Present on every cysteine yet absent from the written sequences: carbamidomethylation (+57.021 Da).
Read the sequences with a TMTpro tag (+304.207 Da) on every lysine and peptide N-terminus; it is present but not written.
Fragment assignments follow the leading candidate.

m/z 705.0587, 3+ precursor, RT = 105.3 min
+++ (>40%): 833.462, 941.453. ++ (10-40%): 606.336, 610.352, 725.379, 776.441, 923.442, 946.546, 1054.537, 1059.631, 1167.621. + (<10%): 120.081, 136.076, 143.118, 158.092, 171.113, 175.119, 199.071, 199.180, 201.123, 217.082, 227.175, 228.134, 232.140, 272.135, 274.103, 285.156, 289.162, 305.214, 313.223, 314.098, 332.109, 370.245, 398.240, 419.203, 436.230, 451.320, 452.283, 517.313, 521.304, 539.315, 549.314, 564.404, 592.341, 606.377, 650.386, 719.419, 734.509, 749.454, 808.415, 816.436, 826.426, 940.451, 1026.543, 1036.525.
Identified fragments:
120.081: Imm-F
143.118: internal LG-CO
158.092: y1-NH3
171.113: internal LG
175.119: y1
199.071: internal DT-H2O
199.180: internal IL-CO
217.082: internal DT
227.175: internal IL
228.134: internal LGG
232.140: y2
272.135: y3-NH3
274.103: internal SAD
285.156: internal GGLG
289.162: y3
305.214: tag ion
314.098: internal DTD-H2O
332.109: internal DTD
419.203: y4-NH3
436.230: y4
452.283: b1
521.304: b2-H2O
539.315: b2
549.314: y5
592.341: b3-H2O
606.336: y6
610.352: b3
719.419: y7
725.379: b4
776.441: y8
808.415: b5-H2O
816.436: y9-NH3
826.426: b5
833.462: y9
923.442: b6-H2O
941.453: b6
946.546: y10
1026.543: a7
1036.525: b7-H2O
1054.537: b7
1059.631: y11
1167.621: b8
Interpretation: FSADTDILLGGLGLFGGR [99%]
Monoisotopic mass: 2112.1540 Da | Precursor mass error: +0.1 ppm | Intensity explained: 95% | Cleavages seen: 17 of 17 | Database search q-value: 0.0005 | Measured neutral mass: 2112.154 Da

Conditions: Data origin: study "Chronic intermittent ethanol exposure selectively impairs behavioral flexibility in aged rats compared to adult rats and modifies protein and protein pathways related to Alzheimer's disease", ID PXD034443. The material is from Rattus norvegicus. Experimental condition: material: hippocampus; time: aged (70 weeks old at start); tmt mix: ethanol gavage and water gavage rats; fraction: 5. Digestion of the proteins employed trypsin. Data acquired on Q Exactive HF.